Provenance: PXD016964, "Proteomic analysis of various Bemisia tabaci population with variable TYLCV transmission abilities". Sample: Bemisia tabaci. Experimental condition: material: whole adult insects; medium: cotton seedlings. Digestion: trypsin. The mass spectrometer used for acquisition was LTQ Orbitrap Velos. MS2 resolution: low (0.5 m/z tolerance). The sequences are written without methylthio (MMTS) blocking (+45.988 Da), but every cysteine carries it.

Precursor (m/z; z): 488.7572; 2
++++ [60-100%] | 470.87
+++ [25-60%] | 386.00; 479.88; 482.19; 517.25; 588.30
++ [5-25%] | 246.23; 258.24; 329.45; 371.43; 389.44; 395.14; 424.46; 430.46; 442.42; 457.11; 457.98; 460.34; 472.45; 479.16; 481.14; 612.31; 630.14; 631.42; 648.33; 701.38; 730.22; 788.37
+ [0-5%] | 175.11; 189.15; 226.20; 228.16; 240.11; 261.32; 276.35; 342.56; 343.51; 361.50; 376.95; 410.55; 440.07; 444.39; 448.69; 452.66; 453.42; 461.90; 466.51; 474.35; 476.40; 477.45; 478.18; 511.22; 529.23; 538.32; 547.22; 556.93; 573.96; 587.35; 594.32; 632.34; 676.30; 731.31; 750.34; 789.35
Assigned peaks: 175.11 is y1, 189.15 is b2, 258.24 is b3-H2O, 329.45 is y3, 371.43 is b4-H2O, 386.00 is y8-H2O^2, 389.44 is b4, 430.46 is y4, 442.42 is b5-H2O, 460.34 is b5, 479.88 is precursor-H2O^2, 517.25 is y5, 529.23 is b6-H2O, 547.22 is b6, 588.30 is y6, 648.33 is b7, 701.38 is y7, 788.37 is y8, 789.35 is y8+i
Match: TSSLASTPGR (confidence 0.99)
Chemical formula: C39H69N13O16 | Calculated monoisotopic mass: 975.4985 Da | Cleavages seen: 7 of 9